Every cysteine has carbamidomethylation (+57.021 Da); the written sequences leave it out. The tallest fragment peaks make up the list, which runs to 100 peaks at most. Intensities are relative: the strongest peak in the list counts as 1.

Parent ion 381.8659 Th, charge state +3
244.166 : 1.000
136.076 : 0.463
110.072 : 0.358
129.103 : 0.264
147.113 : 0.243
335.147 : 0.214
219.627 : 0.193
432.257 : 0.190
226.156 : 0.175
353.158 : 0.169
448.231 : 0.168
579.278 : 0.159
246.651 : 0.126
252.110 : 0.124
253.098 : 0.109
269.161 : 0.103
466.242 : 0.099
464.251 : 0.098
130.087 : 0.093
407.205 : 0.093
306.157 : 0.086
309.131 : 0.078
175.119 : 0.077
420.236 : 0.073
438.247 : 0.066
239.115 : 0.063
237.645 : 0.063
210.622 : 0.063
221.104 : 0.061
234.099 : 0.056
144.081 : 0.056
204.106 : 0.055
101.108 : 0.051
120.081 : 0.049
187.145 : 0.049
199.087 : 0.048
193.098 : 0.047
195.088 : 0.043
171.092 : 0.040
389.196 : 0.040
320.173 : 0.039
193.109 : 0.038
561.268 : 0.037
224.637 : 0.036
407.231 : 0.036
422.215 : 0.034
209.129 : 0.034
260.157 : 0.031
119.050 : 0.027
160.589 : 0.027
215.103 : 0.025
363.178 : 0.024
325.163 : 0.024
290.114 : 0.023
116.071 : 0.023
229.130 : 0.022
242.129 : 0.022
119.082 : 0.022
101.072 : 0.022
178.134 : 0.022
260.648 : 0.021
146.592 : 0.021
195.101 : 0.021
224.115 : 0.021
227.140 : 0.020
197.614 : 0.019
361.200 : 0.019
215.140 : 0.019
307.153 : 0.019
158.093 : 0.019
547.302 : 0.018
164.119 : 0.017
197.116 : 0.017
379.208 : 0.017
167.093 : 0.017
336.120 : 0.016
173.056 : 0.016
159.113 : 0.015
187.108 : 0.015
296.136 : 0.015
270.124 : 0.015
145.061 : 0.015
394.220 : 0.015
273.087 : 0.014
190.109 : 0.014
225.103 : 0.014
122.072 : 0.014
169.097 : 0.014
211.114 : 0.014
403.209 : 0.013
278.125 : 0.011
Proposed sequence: GGHTLVDGYPK
Assignment confidence: 99%
Alternatives: none in contention
Elemental formula: C51H78N14O16; Calculated monoisotopic mass: 1142.5720 Da; Error: +3.4 ppm; Bond coverage: 8 of 10; Organism: Equus caballus; Residues the ladder does not order: G1-H3
Marked peaks: Imm-K 101.108 | Imm-H 110.072 | y1-H2O 129.103 | y1-NH3 130.087 | Imm-Y 136.076 | internal-DG-CO 145.061 | y1 147.113 | internal-GH-CO 167.093 | internal-DG 173.056 | internal-VD-CO 187.108 | internal-TL-CO 187.145 | internal-GH 195.088 | internal-VD 215.103 | internal-TL 215.140 | internal-HT-H2O 221.104 | a3 224.115 | y2-H2O 226.156 | y2-NH3 227.140 | b3-H2O 234.099 | internal-HT 239.115 | y2 244.166 | b3 252.110 | internal-GHT-H2O 278.125 | internal-GHT 296.136 | a4 325.163 | b4-H2O 335.147 | internal-DGY 336.120 | b4 353.158 | y3 407.231 | a5 438.247 | b5-H2O 448.231 | y4 464.251 | b5 466.242 | b6-H2O 547.302 | y5-H2O 561.268 | y5 579.278

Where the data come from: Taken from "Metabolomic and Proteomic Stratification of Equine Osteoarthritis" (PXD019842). Taxonomy: Equus caballus. Synovial fluid treated with hyaluronidase and filtered; native or ProteoMiner-depleted; trypsin (plus Lys-C for depleted) digestion; nanoLC Q Exactive, 60, 90 or 120 min gradients. Recorded for this sample: material: synovial fluid; extract: native (no depletion). Protease used: trypsin. Which instrument? Q Exactive.